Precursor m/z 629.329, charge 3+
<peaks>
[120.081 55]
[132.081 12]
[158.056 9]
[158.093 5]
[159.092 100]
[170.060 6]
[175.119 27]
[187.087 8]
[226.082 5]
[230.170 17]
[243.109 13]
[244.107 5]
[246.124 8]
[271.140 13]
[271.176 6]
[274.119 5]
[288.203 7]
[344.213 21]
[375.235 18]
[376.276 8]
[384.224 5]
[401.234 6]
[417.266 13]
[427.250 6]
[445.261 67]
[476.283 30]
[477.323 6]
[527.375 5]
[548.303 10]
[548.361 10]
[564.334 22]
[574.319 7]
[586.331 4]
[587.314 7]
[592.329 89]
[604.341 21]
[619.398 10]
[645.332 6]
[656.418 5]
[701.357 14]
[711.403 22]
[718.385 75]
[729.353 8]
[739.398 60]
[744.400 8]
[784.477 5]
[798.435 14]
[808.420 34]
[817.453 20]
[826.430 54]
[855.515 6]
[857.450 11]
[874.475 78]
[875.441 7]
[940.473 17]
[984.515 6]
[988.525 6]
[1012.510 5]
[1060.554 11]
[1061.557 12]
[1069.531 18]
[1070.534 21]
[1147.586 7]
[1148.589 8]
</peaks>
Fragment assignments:
| m/z | ion |
|---|---|
| 120.081 | immonium F |
| 158.093 | y1-17 |
| 159.092 | immonium W |
| 175.119 | y1 |
| 230.170 | intact tag |
| 243.109 | int. NQ |
| 244.107 | int. WG |
| 246.124 | int. SW-28 |
| 271.140 | int. GVN |
| 271.176 | y2-17 |
| 274.119 | int. SW |
| 288.203 | y2 |
| 344.213 | b1 |
| 375.235 | y3 |
| 417.266 | a2 |
| 427.250 | b2-18 |
| 445.261 | b2 |
| 476.283 | y4 |
| 564.334 | a3 |
| 574.319 | b3-18 |
| 586.331 | y5-18 |
| 587.314 | y5-17 |
| 592.329 | b3 |
| 604.341 | y5 |
| 701.357 | y6-17 |
| 711.403 | a4 |
| 718.385 | y6 |
| 739.398 | b4 |
| 798.435 | a5 |
| 808.420 | b5-18 |
| 817.453 | y7 |
| 826.430 | b5 |
| 857.450 | y8-17 |
| 874.475 | y8 |
| 984.515 | a6 |
| 1012.510 | b6 |
| 1060.554 | y9 |
| 1061.557 | y9+i |
| 1069.531 | b7 |
| 1070.534 | b7+i |
| 1147.586 | y10 |
| 1148.589 | y10+i |
Call: (tmt)-NTFFSWGVNQTSLR
Probability correct: 0.99
Other contenders: none in contention
Modifications: a TMT 6/10/11-plex tag on the N-terminus | Share of listed intensity explained: 86% | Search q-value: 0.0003 | Protein match: carnitine O-palmitoyltransferase (whd, Q9V3K9) | Residues: 395-408 | Species: Drosophila melanogaster | Precursor neutral mass: 1884.965 Da | Residues whose order the peaks leave open: none

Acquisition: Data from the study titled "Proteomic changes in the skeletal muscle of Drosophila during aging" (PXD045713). The sample is from Drosophila melanogaster. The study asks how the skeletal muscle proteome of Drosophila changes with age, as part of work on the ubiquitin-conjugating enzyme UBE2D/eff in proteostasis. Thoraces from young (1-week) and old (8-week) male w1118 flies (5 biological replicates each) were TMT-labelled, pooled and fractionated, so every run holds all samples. The sample was digested using trypsin. For these measurements the instrument was Orbitrap Fusion and fragmentation was done by HCD.